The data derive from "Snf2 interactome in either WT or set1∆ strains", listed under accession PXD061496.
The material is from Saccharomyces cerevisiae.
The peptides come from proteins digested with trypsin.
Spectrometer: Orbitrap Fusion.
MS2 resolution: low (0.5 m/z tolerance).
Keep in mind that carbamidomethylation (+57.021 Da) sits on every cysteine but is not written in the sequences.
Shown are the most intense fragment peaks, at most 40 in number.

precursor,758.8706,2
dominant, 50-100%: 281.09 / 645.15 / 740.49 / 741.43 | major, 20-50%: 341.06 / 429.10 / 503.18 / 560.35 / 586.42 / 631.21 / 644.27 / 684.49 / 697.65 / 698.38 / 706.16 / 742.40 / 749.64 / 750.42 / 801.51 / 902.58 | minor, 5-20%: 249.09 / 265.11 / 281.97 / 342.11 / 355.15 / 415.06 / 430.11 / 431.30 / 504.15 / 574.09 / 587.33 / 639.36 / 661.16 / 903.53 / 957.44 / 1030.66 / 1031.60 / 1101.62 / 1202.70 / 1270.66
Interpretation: GQQ[Deamidated]TAQTQLEQQR
Confidence: 55%
Competing matches: GQ[Deamidated]QTAQTQLEQQR, 40%
Too few site-determining ions to place the modification firmly.
Protein: SWI/SNF chromatin-remodeling complex subunit SNF5 (SNF5, P18480); Organism: Saccharomyces cerevisiae; Neutral mass: 1515.727 Da
Ion assignments (best match):
ion	m/z
y3	431.30
y4	560.35
y6	801.51
y7	902.58
y8	1030.66
y9	1101.62
y10	1202.70
b9	957.44
b7-18	698.38
y7 M+1	903.53
y8 M+1	1031.60